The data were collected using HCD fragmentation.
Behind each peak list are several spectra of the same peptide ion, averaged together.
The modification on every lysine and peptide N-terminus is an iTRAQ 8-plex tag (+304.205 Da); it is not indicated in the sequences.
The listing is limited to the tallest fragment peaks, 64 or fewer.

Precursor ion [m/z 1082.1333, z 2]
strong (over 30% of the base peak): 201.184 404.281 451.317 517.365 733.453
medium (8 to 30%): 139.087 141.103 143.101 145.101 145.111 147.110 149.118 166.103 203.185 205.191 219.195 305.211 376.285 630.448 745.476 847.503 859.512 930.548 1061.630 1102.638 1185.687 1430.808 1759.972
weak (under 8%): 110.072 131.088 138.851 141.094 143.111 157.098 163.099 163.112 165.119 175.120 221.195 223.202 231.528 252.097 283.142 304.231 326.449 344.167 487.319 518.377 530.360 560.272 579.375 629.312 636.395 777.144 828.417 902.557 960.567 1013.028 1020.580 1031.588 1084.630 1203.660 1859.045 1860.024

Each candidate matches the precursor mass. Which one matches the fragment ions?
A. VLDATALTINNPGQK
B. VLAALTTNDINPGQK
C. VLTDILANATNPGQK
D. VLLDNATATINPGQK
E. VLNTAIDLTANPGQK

D fits best.

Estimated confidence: 0.99
Interpreted peaks: 451.317 y_1 +K, 579.375 y_2 +Q, 636.395 y_3 +G, 733.453 y_4 +P, 847.503 y_5 +N, 960.567 y_6 +I, 1061.630 y_7 +T, 1759.972 y_14, 404.281 b_1 +V, 517.365 b_2 +L, 630.448 b_3 +L, 745.476 b_4 +D, 859.512 b_5 +N, 930.548 b_6 +A, 1031.588 b_7 +T, 1102.638 b_8 +A, 1203.660 b_9 +T, 1430.808 b_11 +IN, 1084.630 b_8-H2O, 1185.687 b_9-H2O, 376.285 a_1, 902.557 a_6, 283.142 int PGQ, 305.211 whole tag, 518.377 b_2 isotope